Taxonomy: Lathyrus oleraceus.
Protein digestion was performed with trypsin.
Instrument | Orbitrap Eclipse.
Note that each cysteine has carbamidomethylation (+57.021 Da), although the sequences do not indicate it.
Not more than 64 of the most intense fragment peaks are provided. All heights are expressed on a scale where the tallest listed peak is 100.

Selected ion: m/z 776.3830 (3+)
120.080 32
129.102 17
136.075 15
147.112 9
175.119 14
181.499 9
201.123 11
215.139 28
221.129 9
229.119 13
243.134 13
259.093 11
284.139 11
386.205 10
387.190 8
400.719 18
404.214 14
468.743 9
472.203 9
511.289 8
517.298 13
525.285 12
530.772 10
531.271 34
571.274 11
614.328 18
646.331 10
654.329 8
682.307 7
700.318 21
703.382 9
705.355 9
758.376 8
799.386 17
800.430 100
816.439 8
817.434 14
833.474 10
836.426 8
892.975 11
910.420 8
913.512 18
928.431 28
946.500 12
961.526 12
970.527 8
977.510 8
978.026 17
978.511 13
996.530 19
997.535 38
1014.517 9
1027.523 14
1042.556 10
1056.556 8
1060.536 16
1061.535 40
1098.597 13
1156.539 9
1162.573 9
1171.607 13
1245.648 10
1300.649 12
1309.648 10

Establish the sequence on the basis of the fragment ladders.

Precursor (3+) at m/z 776.3830: neutral mass 2326.127 Da.

y series | from C-terminus | start H2O + H+ (19.018):
y1 147.112: +128.094 = K
y3 404.214: +257.102 = possibly A + W, or C(+57.02) + P, or E + Q
y4 517.298: +113.084 = L/I
y5 703.382: +186.084 = W
y6 800.430: +97.048 = P
y7 913.512: +113.082 = L/I
y8 1042.556: +129.044 = E
y9 1171.607: +129.051 = E
y10 1300.649: +129.042 = E
MH+ exceeds the last y ion by 1026.49, corresponding to an unread stretch

Reading the b ions from the N-terminus, with a proton (1.007) as the start:
b(n) 472.203: +471.196 = an unread stretch
b(n) 571.274: +99.071 = V
b(n) 700.318: +129.044 = E
b(n) 799.386: +99.068 = V
b(n) 928.431: +129.045 = E
b(n) 1156.539: +228.108 = possibly D + L/I, or E + V, or M + P

Joining the ladders at b 928.431 and y 1300.649: 99.06 = V

These steps get as far as [471.196]VEVEVEEELPWL[257.102]K, leaving the gaps open. L is written for L/I.

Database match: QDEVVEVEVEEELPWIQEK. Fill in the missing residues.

471.196: QDEV, 471.197 by calculation
257.102: QE, 257.101 by calculation
Calculated mass 2326.122 Da; observed 2326.127 Da.

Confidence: 99%
Fragment matches: 129.102 y1-18 | 147.112 y1 | 386.205 y3-18 | 387.190 y3-17 | 400.719 y6^2 | 404.214 y3 | 472.203 b4 | 517.298 y4 | 525.285 int(PWIQ) | 571.274 b5 | 654.329 int(PWIQE) | 682.307 b6-18 | 700.318 b6 | 703.382 y5 | 799.386 b7 | 800.430 y6 | 910.420 b8-18 | 913.512 y7 | 928.431 b8 | 1042.556 y8 | 1156.539 b10 | 1171.607 y9 | 1300.649 y10